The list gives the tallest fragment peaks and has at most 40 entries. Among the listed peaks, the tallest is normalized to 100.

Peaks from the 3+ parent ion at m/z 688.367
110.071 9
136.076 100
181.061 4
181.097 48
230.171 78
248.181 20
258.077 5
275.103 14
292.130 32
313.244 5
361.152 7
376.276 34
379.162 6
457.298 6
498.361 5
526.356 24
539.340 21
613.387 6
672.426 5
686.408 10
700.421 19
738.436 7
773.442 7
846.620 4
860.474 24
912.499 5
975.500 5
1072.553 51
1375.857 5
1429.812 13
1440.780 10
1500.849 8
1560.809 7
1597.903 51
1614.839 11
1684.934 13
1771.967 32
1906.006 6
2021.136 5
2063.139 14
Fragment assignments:
ion	m/z
y1	376.276
y2	539.340
y3	686.408
y4	773.442
y5	860.474
y6	975.500
y7	1072.553
y8	1429.812
y9	1500.849
y10	1597.903
y11	1684.934
y12	1771.967
b2	292.130
b3	379.162
b2-17	275.103
b3-18	361.152
internal PAK[+229.1629]	526.356
internal SPAK[+229.1629]	613.387
internal PAK[+229.1629]PD	738.436
Y immonium	136.076
cleaved tag	230.171
Proposed peptide: YQSSPAK[+229.1629]PDSSFYK[+229.1629] 99%
Explained intensity: 74%; Bond coverage: 12 of 13; Protein: Band 3 anion transport protein (SLC4A1, P02730); Residues: 347-360; Species: Homo sapiens; Observed mass: 2062.079 Da

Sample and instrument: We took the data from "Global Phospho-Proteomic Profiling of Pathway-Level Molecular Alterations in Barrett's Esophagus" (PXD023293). In terms of species, the sample is from Homo sapiens. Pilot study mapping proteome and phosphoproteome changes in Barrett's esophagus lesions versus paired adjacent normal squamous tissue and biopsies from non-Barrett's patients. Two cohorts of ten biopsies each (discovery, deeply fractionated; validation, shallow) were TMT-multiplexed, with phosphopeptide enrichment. Experimental condition: material: esophageal biopsy; multiplexed: Barrett's esophagus, paired adjacent normal and non-Barrett's control biopsies. The peptides come from proteins digested with trypsin. MS used: Q Exactive HF-X. The software merged each recognised isotope cluster into one peak at charge 1.